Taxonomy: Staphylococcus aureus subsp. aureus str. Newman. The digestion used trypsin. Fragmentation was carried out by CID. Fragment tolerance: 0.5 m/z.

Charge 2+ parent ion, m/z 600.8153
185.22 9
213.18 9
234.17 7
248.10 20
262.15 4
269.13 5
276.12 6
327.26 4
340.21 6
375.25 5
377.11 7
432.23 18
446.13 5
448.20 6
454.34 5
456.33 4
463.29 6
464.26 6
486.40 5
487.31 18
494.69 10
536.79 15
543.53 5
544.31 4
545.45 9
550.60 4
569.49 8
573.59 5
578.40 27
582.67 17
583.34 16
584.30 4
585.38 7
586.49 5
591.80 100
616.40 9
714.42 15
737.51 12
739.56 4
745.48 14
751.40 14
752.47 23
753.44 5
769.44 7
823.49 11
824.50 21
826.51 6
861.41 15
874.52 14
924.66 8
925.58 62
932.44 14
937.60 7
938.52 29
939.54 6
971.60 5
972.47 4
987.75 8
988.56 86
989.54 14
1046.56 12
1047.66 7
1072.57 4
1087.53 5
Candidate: IVNEEALGYGK[+8.0142]
Assignment confidence: fairly confident, 90%
Mods: a heavy SILAC label on K11
Molecular formula: C47[13C]6H85N11[15N]2O18
Backbone bonds with an ion: 10 of 10
Source protein: Pyruvate oxidase (poxB, A0A0H3KIX5)
Location: 541-551
Observed mass: 1199.616 Da
Peak assignments:
| m/z | ion |
|---|---|
| 375.25 | y3 |
| 432.23 | y4 |
| 545.45 | y5 |
| 616.40 | y6 |
| 745.48 | y7 |
| 874.52 | y8 |
| 988.56 | y9 |
| 494.69 | y9^2 |
| 1087.53 | y10 |
| 213.18 | b2 |
| 327.26 | b3 |
| 456.33 | b4 |
| 585.38 | b5 |
| 769.44 | b7 |
| 826.51 | b8 |
| 989.54 | b9 |
| 1046.56 | b10 |
| 751.40 | b7-H2O |
| 752.47 | b7-NH3 |
| 185.22 | a2 |
| 591.80 | p-H2O^2 |
| 753.44 | b7-NH3 isotope |
| 1047.66 | b10 isotope |